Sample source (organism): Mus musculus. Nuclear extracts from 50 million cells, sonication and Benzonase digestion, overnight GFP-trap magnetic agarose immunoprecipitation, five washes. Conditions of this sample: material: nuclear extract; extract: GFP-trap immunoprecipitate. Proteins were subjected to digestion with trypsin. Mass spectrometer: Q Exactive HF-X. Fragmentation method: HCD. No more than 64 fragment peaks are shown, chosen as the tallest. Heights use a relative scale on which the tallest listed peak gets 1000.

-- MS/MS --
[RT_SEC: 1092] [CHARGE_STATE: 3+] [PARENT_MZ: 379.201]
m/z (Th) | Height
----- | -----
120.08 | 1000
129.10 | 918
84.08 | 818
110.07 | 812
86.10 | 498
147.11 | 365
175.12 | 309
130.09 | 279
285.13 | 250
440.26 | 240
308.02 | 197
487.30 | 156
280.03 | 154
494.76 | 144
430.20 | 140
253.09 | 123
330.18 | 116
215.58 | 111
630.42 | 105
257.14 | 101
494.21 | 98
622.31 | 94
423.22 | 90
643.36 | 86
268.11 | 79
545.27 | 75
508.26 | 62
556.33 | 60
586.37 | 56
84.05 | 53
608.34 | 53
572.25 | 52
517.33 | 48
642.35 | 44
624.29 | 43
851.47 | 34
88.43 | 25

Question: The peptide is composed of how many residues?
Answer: Number of residues: 9.

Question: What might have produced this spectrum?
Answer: FHDKGKFEK, almost certain

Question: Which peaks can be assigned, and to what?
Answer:
* 120.08 = immonium F
* 129.10 = y1-H2O
* 84.08 = immonium K-NH3
* 110.07 = immonium H
* 147.11 = y1
* 130.09 = y1-NH3
* 285.13 = b2
* 494.76 = y8++
* 330.18 = y8+++
* 257.14 = a2
* 423.22 = y3
* 84.05 = immonium E-H2O
* 608.34 = y5
* 851.47 = y7